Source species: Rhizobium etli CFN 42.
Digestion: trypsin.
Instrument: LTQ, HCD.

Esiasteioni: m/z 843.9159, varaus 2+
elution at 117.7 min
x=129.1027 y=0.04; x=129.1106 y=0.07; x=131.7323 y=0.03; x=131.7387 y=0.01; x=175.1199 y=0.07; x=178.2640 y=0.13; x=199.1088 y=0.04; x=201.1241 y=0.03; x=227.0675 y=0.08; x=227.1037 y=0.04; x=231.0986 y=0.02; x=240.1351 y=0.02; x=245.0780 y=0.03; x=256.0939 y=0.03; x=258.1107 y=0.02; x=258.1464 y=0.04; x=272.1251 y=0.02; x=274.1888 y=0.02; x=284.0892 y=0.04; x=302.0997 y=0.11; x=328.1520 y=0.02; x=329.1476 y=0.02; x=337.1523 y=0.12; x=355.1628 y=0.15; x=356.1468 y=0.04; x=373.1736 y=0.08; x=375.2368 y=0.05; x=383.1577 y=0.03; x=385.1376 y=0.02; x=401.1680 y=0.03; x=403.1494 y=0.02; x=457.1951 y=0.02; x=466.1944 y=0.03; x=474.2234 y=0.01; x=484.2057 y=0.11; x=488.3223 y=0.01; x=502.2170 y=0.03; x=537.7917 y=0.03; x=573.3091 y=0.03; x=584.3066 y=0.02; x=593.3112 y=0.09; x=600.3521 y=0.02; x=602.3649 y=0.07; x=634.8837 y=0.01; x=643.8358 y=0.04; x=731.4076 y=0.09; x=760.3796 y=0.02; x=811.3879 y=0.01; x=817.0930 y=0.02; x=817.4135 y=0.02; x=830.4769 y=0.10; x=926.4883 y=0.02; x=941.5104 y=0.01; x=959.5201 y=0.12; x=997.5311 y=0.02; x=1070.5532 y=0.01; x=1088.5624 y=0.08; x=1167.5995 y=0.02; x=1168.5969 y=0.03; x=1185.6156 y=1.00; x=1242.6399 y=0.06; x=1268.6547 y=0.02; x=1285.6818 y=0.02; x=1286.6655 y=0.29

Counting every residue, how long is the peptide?
A total of 15 residues.

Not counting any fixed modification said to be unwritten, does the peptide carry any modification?
The answer is no.

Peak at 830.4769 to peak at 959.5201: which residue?
That is a gap of 129.0432, so it matches glutamate (E) (residue mass 129.0426).

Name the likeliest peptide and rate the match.
* EDGVTPEEVENITVR	0.99

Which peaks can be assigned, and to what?
175.1199 y1; 274.1888 y2; 375.2368 y3; 488.3223 y4; 602.3649 y5; 731.4076 y6; 830.4769 y7; 959.5201 y8; 1088.5624 y9; 1185.6156 y10; 593.3112 y10(2+); 1286.6655 y11; 643.8358 y11(2+); 245.0780 b2; 302.0997 b3; 401.1680 b4; 502.2170 b5; 941.5104 y8-H2O; 1070.5532 y9-H2O; 1167.5995 y10-H2O; 1168.5969 y10-NH3; 584.3066 y10-H2O(2+); 1268.6547 y11-H2O; 227.0675 b2-H2O; 284.0892 b3-H2O; 383.1577 b4-H2O; 484.2057 b5-H2O; 373.1736 a4; 474.2234 a5; 199.1088 TP internal; 201.1241 VT internal; 227.1037 PE internal; 240.1351 GVT-H2O internal; 258.1464 GVT internal; 272.1251 DGV internal; 328.1520 TPE internal; 356.1468 PEE internal; 457.1951 TPEE internal

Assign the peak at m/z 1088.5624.
m/z: 1088.5624 | Ion: y9 | Description: the last 9 residues (EEVENITVR), charge 1+

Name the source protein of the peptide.
Probable 2-methylcitrate dehydratase protein (RHE_CH01981, Q2K8S0), residues 283 to 297.